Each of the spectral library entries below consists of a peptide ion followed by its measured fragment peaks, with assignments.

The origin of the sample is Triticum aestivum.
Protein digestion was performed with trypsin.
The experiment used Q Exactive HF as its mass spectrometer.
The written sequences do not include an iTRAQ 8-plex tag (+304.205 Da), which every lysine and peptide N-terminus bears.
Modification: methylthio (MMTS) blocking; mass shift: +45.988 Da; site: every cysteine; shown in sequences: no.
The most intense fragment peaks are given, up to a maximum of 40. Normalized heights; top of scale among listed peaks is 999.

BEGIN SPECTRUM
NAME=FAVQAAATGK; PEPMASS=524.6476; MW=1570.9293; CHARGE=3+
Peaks
622.382;999 b3
508.335;765 y2
452.277;715 b1
750.440;703 b4
411.242;492
609.383;488 y3
311.694;452
451.313;398 y1
101.071;387 Q immonium
680.419;374 y4
821.477;366 b5
201.184;347
375.724;316
203.183;277
219.194;251
110.071;239
221.194;238
305.209;203 tag ion
205.190;199
892.514;184 b6
141.093;182
594.387;161 a3
223.201;160
147.110;154
228.134;148 internal VQ
662.409;143 y4-H2O
175.119;142
331.708;119 y4-H2O++
522.311;117
149.116;114
143.099;112
143.081;110 internal AA
145.109;108
548.367;104
495.320;100 a2
139.086;99
733.447;97 y5-H2O
145.100;93
200.103;88 internal QA
424.282;85 a1
END SPECTRUM
Reliability: 99%

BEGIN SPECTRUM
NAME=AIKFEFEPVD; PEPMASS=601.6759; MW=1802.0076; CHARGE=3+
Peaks
737.429;999 b7++
599.373;883 b5++
169.133;813 internal PV-CO
461.318;696 b3++
330.165;564 y3
197.128;484 internal PV
376.246;423 b1
672.907;367 b6++
534.852;315 b4++
201.183;274
489.329;263 b2
277.118;208 internal FE
723.432;198
102.055;191 E immonium
219.194;185
658.910;176
305.211;169 tag ion
585.376;139
520.856;127
233.113;121 y2
134.044;117 y1
1169.648;114
598.872;110
736.929;102
203.183;95
447.322;82
893.533;80
249.123;80 internal FE-CO
506.357;71
145.109;68
979.558;67
460.817;65
672.407;64
141.102;57
221.194;56
617.426;56
1141.652;55
721.457;55
1329.751;54
143.099;52
END SPECTRUM
Reliability: 99%

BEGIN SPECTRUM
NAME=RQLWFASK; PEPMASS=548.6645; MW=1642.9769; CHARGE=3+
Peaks
201.183;999
451.314;846 y1
219.194;716
790.566;582
418.292;552
159.091;438 W immonium
203.183;426
339.197;370
444.769;352 b4++
531.377;343
430.771;335
221.194;302
305.209;295 tag ion
609.382;282 y3
518.303;279 b5++
538.347;274 y2
677.481;269
145.100;255
205.190;255
141.093;253
145.109;249
143.099;234
888.532;221 b4
670.390;218
141.102;218
337.731;196
564.398;189
572.340;183 b2-NH3
161.110;180
685.424;178 b3-NH3
223.200;175
110.071;175
644.460;173
553.822;171 b6++
147.108;171
136.075;166
351.729;166 b3++
175.118;157
130.064;156
552.360;156
END SPECTRUM
Reliability: 99%